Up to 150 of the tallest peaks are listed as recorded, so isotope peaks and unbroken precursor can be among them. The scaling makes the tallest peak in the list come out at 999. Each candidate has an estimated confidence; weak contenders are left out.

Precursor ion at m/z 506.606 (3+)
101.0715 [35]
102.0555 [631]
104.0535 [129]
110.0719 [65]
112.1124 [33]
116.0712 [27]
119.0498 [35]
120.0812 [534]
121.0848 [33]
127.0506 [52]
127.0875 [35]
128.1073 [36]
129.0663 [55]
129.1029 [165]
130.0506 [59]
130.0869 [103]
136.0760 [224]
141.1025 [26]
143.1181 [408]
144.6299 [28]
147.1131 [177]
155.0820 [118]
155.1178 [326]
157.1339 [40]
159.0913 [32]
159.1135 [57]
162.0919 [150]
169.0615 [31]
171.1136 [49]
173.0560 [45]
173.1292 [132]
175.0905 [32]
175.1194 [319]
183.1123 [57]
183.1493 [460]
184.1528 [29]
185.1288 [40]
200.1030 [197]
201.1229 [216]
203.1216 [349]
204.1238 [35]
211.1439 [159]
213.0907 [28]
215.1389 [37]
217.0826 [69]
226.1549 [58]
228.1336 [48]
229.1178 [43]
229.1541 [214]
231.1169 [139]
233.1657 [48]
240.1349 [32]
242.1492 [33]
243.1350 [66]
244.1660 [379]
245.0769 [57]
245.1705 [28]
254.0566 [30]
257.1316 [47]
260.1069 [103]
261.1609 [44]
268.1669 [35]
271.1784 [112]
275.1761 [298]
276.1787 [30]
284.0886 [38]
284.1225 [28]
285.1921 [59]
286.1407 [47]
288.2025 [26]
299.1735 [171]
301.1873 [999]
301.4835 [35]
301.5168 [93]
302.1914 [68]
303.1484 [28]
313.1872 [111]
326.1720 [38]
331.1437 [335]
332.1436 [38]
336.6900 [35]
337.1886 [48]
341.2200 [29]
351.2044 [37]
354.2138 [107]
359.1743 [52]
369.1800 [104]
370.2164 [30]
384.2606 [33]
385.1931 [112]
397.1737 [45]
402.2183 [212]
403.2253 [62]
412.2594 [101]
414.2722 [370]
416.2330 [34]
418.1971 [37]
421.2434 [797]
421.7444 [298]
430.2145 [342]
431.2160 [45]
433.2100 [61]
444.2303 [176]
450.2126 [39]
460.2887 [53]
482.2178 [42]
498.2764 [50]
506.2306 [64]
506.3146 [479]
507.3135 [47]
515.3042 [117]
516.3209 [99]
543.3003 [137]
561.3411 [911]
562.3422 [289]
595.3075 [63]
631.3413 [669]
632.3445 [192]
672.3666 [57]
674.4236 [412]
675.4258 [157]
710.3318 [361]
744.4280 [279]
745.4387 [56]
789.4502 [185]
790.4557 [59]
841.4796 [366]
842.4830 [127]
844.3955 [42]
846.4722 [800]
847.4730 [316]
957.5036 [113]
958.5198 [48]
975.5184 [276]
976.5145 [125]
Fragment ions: y1 (147.1131); y2 (244.1660); y3 (301.1873); y4 (414.2722); y5 (561.3411); y6 (674.4236); y7 (789.4502); y8 (846.4722); y9 (975.5184); b2 (231.1169); b4 (359.1743); b5 (430.2145); b6 (543.3003); b9 (844.3955); y1-H2O (129.1029); y1-NH3 (130.0869); y2-H2O (226.1549); y9-H2O (957.5036); a2 (203.1216); a5 (402.2183); a6 (515.3042); AGA internal (200.1030); GAL internal (242.1492); MAG internal (260.1069); IGP internal (268.1669); GDL internal (286.1407); AGAL internal (313.1872); MAGA internal (331.1437); GDLF internal (433.2100); immonium E (102.0555); immonium M (104.0535); immonium F (120.0812); immonium F isotope (121.0848); a2 isotope (204.1238); y2 isotope (245.1705); y3 isotope (302.1914); MAGA internal isotope (332.1436); a5 isotope (403.2253); b5 isotope (431.2160); y5 isotope (562.3422); y6 isotope (675.4258); y7 isotope (790.4557); y8 isotope (847.4730); y9 isotope (976.5145)
Putative peptide: VMAGALEGDLFIGPK, toss-up, 50%; or VMAGALEGDIFIGPK, toss-up, 50%
I/L variants: identical fragment masses.

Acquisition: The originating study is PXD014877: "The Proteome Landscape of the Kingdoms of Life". The peptides come from proteins digested with trypsin. MS instrument: Q Exactive | fragmentation: HCD.